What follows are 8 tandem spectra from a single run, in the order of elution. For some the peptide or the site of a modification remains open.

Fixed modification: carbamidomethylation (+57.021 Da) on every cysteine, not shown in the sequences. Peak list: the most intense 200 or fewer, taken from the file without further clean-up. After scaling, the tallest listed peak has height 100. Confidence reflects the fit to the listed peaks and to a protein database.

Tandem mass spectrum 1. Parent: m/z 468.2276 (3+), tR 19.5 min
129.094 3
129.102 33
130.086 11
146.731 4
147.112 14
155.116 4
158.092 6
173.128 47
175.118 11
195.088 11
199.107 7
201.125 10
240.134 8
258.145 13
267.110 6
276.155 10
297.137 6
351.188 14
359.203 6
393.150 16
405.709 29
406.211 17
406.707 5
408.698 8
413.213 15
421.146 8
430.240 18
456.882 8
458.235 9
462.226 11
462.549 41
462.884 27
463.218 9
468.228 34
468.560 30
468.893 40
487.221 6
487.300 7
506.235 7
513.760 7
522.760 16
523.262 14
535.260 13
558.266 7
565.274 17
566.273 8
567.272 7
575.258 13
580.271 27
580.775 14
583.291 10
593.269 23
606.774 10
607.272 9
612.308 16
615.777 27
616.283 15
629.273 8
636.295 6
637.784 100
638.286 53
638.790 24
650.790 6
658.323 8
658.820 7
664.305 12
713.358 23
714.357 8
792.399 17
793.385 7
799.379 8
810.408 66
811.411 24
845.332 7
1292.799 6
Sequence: SLSE(-18.01)GHPTAQHEK (favoured, 75%) / SLS(-18.01)EGHPTAQHEK (outside chance, 10%)
These differ only in where the modification sits.
Species: Homo sapiens
Explained peaks, taking the likeliest candidate:
y1 +K: 147.112
y2 +E: 276.155
y3 +H: 413.213
y5 +AQ: 612.308
y6 +T: 713.358
y7 +P: 810.408
y7^2+: 405.709
y10^2+ +E(-18.01)GH: 558.266
y12^2+ +LS: 658.323
b2 +SL: 201.125
b6: 593.269
b6^2+: 297.137
y1-H2O: 129.102
y1-NH3: 130.086
y2-H2O: 258.145
y4-H2O: 523.262
y7-H2O: 792.399
y7-NH3: 793.385
b6-H2O: 575.258
b10-NH3^2+: 487.221
a2: 173.128
a6: 565.274
precursor-H2O^3+: 462.226
precursor-NH3^3+: 462.549
precursor^3+: 468.228
int GH: 195.088
int PT: 199.107
int HE: 267.110
int SE(-18.01)GH: 393.150
int PTAQH: 535.260
int PTAQHE: 664.305
y7^2+ iso1: 406.211
precursor-NH3^3+ iso1: 462.884
precursor-NH3^3+ iso2: 463.218
precursor^3+ iso1: 468.560
precursor^3+ iso2: 468.893
a6 iso1: 566.273
y12^2+ iso1: 658.820
y6 iso1: 714.357
y7 iso1: 811.411

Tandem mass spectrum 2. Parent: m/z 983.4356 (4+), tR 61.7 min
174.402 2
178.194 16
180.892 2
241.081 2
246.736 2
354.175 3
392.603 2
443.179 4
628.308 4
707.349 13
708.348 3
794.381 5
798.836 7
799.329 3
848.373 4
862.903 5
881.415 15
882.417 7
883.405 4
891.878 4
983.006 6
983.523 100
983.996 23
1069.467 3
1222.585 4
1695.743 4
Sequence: LRNEDYHDYSSTDVSPEESPSEGLNNLSSPGSYQR at M+1 (probable, 90%)
Chemical formula: C164H245N47O66 | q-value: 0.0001 | Species: Homo sapiens | Order not fixed by the main ion series: L1-D5, Y6-D13, P16-E18, S19-L24, N25-L27, P30-R35
Explained peaks:
y6: 707.349
y6^2+: 354.175
y7 +S: 794.381
y8 +S: 881.415
y11 +NNL: 1222.585
b5: 628.308
b13^2+: 798.836
b14 +V: 1695.743
b14^2+: 848.373
b15^2+ +S: 891.878
b18^2+ +PEE: 1069.467
int SPEE: 443.179
y6 iso1: 708.348
y8 iso1: 882.417

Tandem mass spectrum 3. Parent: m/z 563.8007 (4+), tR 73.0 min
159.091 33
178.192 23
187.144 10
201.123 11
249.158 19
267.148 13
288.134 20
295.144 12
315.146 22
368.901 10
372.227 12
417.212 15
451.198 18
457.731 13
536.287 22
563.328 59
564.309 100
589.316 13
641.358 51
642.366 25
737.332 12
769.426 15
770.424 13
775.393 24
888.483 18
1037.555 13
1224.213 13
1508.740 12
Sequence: LSVLNNSHTHFILADNGTLGK at M+1 (uncertain, 60%)
Explained peaks:
y8: 775.393
y9 +L: 888.483
b2 +LS: 201.123
b6: 641.358
b6 iso1: 642.366

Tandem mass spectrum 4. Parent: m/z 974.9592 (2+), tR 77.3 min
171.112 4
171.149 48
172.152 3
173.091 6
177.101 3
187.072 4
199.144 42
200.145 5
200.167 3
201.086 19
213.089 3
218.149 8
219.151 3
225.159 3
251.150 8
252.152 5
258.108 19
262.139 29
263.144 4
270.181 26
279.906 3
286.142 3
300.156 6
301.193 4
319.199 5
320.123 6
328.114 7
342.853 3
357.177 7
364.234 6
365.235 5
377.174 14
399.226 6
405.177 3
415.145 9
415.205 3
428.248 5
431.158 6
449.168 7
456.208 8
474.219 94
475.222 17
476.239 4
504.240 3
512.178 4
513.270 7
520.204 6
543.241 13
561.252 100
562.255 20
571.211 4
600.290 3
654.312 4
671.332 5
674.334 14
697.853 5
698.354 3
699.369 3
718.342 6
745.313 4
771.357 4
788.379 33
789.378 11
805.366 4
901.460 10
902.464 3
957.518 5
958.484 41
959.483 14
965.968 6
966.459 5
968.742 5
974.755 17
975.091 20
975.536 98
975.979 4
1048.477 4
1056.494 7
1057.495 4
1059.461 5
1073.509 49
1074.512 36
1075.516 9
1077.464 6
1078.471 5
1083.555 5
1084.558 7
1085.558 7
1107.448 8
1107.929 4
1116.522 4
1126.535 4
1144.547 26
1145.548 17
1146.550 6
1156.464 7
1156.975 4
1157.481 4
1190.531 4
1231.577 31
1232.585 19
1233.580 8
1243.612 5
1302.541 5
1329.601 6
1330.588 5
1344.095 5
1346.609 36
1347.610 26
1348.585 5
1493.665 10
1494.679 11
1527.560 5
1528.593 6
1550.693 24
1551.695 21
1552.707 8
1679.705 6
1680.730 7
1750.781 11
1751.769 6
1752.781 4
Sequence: VVAEGFDSAN(+0.98)GINISPDDK (secure, 99%)
Chemical formula: C83H129N21O33 | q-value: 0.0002 | Species: Homo sapiens | Order not fixed by the main ion series: P16-D17, D18-K19
Explained peaks:
y2 +DK: 262.139
y4 +PD: 474.219
y5 +S: 561.252
y6 +I: 674.334
y7 +N: 788.379
y8 +I: 901.460
y9 +G: 958.484
y10 +N(+0.98): 1073.509
y11 +A: 1144.547
y12 +S: 1231.577
y13 +D: 1346.609
y14 +F: 1493.665
y15 +G: 1550.693
y17 +AE: 1750.781
b2 +VV: 199.144
b3 +A: 270.181
b4 +E: 399.226
b7 +GFD: 718.342
b8 +S: 805.366
y4-H2O: 456.208
y5-H2O: 543.241
y7-NH3: 771.357
y10-NH3: 1056.494
y11-H2O: 1126.535
a2: 171.149
int VA: 171.112
int AE-CO: 173.091
int EG: 187.072
int AE: 201.086
int AEG: 258.108
int VAE: 300.156
int GFD: 320.123
int PDD: 328.114
int VAEG: 357.177
int AEGF: 405.177
int SPDD: 415.145
int INIS: 428.248
int EGFD: 449.168
a2 iso1: 172.152
b2 iso1: 200.145
y2 iso1: 263.144
y4 iso1: 475.222
y5 iso1: 562.255
y7 iso1: 789.378
y8 iso1: 902.464
y9 iso1: 959.483
y10-NH3 iso1: 1057.495
y10 iso1: 1074.512
y10 iso2: 1075.516
y11 iso1: 1145.548
y11 iso2: 1146.550
y12 iso1: 1232.585
y12 iso2: 1233.580
y13 iso1: 1347.610
y14 iso1: 1494.679
y15 iso1: 1551.695
y15 iso2: 1552.707

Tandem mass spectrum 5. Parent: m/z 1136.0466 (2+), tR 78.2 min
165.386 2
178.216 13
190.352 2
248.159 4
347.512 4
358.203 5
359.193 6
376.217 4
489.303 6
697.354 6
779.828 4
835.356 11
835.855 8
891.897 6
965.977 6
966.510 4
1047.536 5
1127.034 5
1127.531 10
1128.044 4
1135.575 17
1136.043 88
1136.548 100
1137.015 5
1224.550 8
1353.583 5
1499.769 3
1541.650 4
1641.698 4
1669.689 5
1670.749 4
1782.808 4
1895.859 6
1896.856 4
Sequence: PQDSLRPGEEDEGMQLLQTK (probable, 90%)
Chemical formula: C94H155N27O36S | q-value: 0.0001 | Species: Homo sapiens | Order not fixed by the main ion series: P1-D3, S4-R6, P7-D11, G13-M14, T19-K20
Explained peaks:
y2 +TK: 248.159
y3 +Q: 376.217
y4 +L: 489.303
y9: 1047.536
y17^2+: 965.977
b6: 697.354
b11: 1224.550
b12 +E: 1353.583
b14 +GM: 1541.650
b15 +Q: 1669.689
b15^2+: 835.356
b16 +L: 1782.808
b16^2+: 891.897
b17 +L: 1895.859
y3-H2O: 358.203
y3-NH3: 359.193
a15: 1641.698
precursor-H2O^2+: 1127.034
precursor-NH3^2+: 1127.531
precursor^2+: 1136.043
b15^2+ iso1: 835.855
precursor^2+ iso1: 1136.548
b17 iso1: 1896.856

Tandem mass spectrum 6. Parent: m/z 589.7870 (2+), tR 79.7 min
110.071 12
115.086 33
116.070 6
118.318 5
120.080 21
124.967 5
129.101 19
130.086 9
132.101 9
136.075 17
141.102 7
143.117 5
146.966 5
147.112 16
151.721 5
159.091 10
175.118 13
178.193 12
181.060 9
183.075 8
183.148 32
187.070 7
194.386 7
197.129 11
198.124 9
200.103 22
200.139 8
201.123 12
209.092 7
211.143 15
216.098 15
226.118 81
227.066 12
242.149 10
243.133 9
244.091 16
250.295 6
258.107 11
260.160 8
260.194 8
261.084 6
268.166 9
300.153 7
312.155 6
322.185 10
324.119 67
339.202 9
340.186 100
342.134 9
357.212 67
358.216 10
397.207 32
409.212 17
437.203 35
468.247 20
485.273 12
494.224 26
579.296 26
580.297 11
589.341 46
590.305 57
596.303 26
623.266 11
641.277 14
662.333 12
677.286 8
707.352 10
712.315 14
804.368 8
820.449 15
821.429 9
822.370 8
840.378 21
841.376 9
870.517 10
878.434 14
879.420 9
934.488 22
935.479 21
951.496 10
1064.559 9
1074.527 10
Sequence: no peptide assigned

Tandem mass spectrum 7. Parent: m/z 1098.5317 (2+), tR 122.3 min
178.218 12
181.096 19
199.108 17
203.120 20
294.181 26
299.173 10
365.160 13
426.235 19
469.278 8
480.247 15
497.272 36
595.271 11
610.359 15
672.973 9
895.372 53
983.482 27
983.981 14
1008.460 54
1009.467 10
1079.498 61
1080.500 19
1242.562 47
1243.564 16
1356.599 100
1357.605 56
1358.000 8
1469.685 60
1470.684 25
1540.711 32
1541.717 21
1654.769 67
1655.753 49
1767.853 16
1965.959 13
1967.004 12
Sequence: MVPTINAINYALGNEM(+15.99)VCR(+14.02) (favoured, 75%) / MVPTINAINYALGNE(+14.02)M(+15.99)VCR (outside chance, 15%)
These differ only in where the modification sits.
Species: Homo sapiens
Explained peaks, taking the likeliest candidate:
y4: 595.271
y7 +GNE: 895.372
y8 +L: 1008.460
y9 +A: 1079.498
y10 +Y: 1242.562
y11 +N: 1356.599
y12 +I: 1469.685
y13 +A: 1540.711
y14 +N: 1654.769
y15 +I: 1767.853
y17 +PT: 1965.959
y17^2+: 983.482
a2: 203.120
int PT-H2O: 181.096
int PT: 199.108
int INA: 299.173
int PTIN: 426.235
int PTINA: 497.272
int PTINAI: 610.359
y17^2+ iso1: 983.981
y8 iso1: 1009.467
y9 iso1: 1080.500
y10 iso1: 1243.564
y11 iso1: 1357.605
y12 iso1: 1470.684
y13 iso1: 1541.717

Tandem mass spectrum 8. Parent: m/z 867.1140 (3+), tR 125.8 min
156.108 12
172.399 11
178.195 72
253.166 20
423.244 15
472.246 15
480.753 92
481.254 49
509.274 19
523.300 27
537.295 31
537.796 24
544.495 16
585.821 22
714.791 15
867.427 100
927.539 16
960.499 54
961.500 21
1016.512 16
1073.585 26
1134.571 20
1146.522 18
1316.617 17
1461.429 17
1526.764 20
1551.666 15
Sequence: IRPGGVHQDLPLGLMDDIYQFSK (probable, 90%)
Chemical formula: C117H183N31O34S | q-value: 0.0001 | Species: Homo sapiens | Order not fixed by the main ion series: I1-Q8, G13-L14, M15-Y19, Q20-K23
Explained peaks:
y4: 509.274
y9: 1146.522
y11 +GL: 1316.617
y13 +PL: 1526.764
b8^2+: 423.244
b9 +D: 960.499
b9^2+: 480.753
b10 +L: 1073.585
b10^2+: 537.295
b11^2+ +P: 585.821
b2-NH3: 253.166
b9-NH3^2+: 472.246
b9^2+ iso1: 481.254
b10^2+ iso1: 537.796
b9 iso1: 961.500

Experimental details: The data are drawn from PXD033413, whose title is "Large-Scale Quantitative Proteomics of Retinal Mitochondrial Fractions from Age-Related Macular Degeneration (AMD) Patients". Organism: Homo sapiens. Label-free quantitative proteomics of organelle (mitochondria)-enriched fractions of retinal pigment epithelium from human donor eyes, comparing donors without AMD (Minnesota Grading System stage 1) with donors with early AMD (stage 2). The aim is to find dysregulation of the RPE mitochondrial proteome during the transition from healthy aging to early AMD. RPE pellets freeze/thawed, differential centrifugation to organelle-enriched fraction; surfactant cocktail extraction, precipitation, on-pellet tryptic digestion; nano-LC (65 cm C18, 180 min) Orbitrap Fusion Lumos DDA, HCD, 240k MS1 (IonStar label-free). The sample: material: retinal pigment epithelium, organelle-enriched fraction; clinical group: no AMD (Minnesota Grading System stage 1). Proteolysis was carried out with trypsin. Measured on Orbitrap Fusion Lumos.